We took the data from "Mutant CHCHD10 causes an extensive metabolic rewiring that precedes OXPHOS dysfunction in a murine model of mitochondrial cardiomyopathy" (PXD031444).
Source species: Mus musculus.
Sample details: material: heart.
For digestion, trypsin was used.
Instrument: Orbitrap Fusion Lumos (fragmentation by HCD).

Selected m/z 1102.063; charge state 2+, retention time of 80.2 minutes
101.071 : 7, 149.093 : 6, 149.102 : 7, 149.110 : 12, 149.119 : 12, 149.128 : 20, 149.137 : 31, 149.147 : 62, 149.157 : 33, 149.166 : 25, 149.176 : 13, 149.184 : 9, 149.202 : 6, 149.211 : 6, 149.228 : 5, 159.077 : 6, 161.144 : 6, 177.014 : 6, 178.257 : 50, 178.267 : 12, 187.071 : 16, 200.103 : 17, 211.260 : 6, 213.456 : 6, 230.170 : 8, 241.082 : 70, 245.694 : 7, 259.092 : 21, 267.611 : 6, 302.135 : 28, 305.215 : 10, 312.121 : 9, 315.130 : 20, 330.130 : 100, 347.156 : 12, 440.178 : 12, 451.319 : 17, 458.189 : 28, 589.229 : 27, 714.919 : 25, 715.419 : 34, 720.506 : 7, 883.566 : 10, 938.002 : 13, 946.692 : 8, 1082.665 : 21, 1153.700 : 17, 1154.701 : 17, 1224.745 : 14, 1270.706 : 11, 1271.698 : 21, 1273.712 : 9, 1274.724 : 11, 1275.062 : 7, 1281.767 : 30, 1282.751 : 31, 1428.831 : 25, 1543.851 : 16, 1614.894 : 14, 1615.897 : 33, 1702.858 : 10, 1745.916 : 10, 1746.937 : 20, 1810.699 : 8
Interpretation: (ac)-TDAQMADFGAAAQYLRK(tmtpro) - 0.99
Mods: acetylation on the N-terminus and a TMTpro tag on K17
Elemental formula: C90[13C]7H152N24[15N]2O30S
Monoisotopic mass: 2202.1064 Da
Share of listed intensity explained: 53%
Protein: Myosin-6 (Myh6, Q02566)
Position in protein: 2-18
Species: Mus musculus
Residues the ladder does not order: T1-D2, A12-Q13, L15-R16
Peak identities:
101.071 immonium Q
159.077 int(DA-CO)
187.071 int(DA)
200.103 int(AQ)
241.082 b2-H2O
259.092 b2
302.135 a3
305.215 intact tag
312.121 b3-H2O
315.130 int(DAQ)
330.130 b3
440.178 b4-H2O
451.319 y1
458.189 b4
589.229 b5
714.919 y10^2+
715.419 y10^2+ isotope
720.506 y3
883.566 y4
1082.665 y6
1153.700 y7
1154.701 y7 isotope
1224.745 y8
1281.767 y9
1428.831 y10
1543.851 y11
1614.894 y12